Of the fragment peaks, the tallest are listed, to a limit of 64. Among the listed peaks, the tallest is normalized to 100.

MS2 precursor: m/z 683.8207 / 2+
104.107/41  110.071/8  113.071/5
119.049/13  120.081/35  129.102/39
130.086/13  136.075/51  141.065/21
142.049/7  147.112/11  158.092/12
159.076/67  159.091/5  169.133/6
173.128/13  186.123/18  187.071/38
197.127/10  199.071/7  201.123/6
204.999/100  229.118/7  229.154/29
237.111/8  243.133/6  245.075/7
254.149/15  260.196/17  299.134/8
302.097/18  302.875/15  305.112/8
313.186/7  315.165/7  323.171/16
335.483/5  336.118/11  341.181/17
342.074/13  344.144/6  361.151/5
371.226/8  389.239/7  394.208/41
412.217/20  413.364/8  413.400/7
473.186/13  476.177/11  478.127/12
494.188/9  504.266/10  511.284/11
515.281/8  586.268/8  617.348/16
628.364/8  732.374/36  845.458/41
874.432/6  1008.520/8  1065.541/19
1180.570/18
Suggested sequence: N(+0.98)ADGYIDLDELK [98%]
Monoisotopic mass: 1365.6300 Da | Matched intensity: 42% | Backbone bonds with an ion: 10 of 11 | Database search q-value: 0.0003
Annotation:
mz,ion
129.10,y1-H2O
130.09,y1-NH3
136.08,Imm-Y
147.11,y1
159.08,a2
187.07,b2
260.20,y2
302.10,b3
336.12,int. DGY
344.14,int. DLD
371.23,y3-H2O
389.24,y3
473.19,int. DLDE
504.27,y4
617.35,y5
732.37,y6
845.46,y7
1008.52,y8
1065.54,y9
1180.57,y10

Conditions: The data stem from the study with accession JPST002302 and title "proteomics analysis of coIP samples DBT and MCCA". Species sampled: Mus musculus. Conditions of this sample: genotype: wild type; treatment: anti-MCCA antibody pull-down. The digestion used trypsin. The peptide ions were fragmented by HCD; the mass spectrometer was Q Exactive.